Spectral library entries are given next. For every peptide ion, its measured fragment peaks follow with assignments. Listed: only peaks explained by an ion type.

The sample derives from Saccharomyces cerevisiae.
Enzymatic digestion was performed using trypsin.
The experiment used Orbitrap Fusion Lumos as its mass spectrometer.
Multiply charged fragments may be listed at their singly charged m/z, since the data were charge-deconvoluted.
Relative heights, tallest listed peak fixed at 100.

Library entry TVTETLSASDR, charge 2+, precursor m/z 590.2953
201.12 23 b2
203.10 6 int TE-CO
231.10 6 int TE
314.14 7 int TET-H2O
332.15 5 int TET
377.18 5 y3
448.22 7 y4
535.25 29 y5
648.33 13 y6
749.38 42 y7
878.42 22 y8
961.46 15 y9-H2O
979.47 100 y9
Certainty: 0.99

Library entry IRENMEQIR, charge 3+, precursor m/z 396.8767
253.17 13 b2-NH3
270.19 7 b2
288.20 25 y2
371.24 6 a3
381.23 6 b3-H2O
399.24 24 b3
416.26 77 y3
485.28 12 a4
496.25 9 b4-NH3
513.28 100 b4
527.29 35 y4-H2O
545.31 51 y4
616.32 38 a5
644.32 26 b5
773.36 6 b6
1075.53 12 y8
Certainty: 0.99

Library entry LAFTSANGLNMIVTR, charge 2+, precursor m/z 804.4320
185.13 23 b2
276.17 11 y2
375.24 19 y3
733.40 32 y6
846.49 15 y7
903.51 58 y8
1017.55 91 y9
1088.59 65 y10
1175.62 100 y11
1276.67 74 y12
1423.74 17 y13
Certainty: 0.99

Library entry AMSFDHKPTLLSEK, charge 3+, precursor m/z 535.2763
187.14 12 int TL-CO
203.08 11 b2
215.14 4 int TL
225.10 4 int DH-CO
253.09 6 int DH
258.15 4 y2-H2O
266.16 8 int HK
276.16 3 y2
363.19 11 y3
394.23 3 y7 2+
476.27 6 y4
487.19 6 int SFDH
528.26 3 int FDHK
589.36 3 y5
690.41 4 y6
769.45 4 y7-H2O
787.46 62 y7
915.55 15 y8
1052.61 25 y9
1167.64 9 y10
1314.71 9 y11
1383.73 17 y12-H2O
1401.74 100 y12
1514.77 6 y13-H2O
1532.78 23 y13
Certainty: 0.99

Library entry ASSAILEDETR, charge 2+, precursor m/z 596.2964
185.13 3 int AI
199.18 2 int IL-CO
227.18 2 int IL
228.10 17 b3-H2O
246.11 6 b3
254.15 5 int SAI-H2O
272.16 5 int SAI
276.17 9 y2
289.15 3 a4
299.13 17 b4-H2O
317.15 10 b4
402.23 4 a5
405.21 7 y3
412.22 4 b5-H2O
430.23 4 b5
508.25 2 y9-H2O 2+
520.24 14 y4
631.27 5 y5-H2O
649.28 39 y5
762.36 100 y6
875.45 48 y7
946.48 17 y8
1033.52 15 y9
Certainty: 0.99